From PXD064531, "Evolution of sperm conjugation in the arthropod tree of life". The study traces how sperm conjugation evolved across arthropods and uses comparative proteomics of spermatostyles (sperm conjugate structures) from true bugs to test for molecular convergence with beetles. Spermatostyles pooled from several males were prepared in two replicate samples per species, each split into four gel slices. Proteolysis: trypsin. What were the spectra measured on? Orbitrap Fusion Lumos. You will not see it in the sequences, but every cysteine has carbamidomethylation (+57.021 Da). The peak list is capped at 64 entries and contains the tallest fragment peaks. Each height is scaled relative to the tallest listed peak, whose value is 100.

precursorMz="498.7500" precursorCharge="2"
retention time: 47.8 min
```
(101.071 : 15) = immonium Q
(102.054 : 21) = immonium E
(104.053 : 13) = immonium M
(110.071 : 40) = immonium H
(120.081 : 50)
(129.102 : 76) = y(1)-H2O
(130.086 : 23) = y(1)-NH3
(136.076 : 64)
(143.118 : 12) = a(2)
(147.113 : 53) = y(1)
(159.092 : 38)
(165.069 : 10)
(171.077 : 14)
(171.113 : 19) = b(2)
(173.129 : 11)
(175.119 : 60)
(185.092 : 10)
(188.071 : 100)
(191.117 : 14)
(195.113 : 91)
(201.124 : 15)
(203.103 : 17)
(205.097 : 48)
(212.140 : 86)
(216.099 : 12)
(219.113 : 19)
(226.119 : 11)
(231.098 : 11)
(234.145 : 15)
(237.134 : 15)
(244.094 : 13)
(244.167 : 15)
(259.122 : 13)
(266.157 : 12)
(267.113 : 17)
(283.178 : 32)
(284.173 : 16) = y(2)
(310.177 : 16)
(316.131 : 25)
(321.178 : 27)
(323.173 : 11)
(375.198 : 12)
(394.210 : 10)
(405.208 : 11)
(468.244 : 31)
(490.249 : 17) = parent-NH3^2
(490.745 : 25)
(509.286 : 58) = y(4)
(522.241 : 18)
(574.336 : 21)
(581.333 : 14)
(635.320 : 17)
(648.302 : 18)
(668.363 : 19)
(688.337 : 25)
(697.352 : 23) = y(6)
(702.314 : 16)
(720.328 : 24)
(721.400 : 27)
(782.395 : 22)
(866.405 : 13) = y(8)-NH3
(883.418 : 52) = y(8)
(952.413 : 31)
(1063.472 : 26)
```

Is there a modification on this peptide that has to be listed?
None to report.

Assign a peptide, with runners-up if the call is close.
LGEGMPQHK, near certain

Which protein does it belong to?
Chaperone DnaJ C-terminal domain-containing protein (g.7601, A0A1B6F892, Cuerna arida), residues 104 to 112.

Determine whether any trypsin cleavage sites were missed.
The peptide contains none.

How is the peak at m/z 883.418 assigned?
Identity of m/z 883.418: y(8) - the last 8 residues (GEGMPQHK), charge 1+.

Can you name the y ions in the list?
y1, y2, y4, y6 and y8.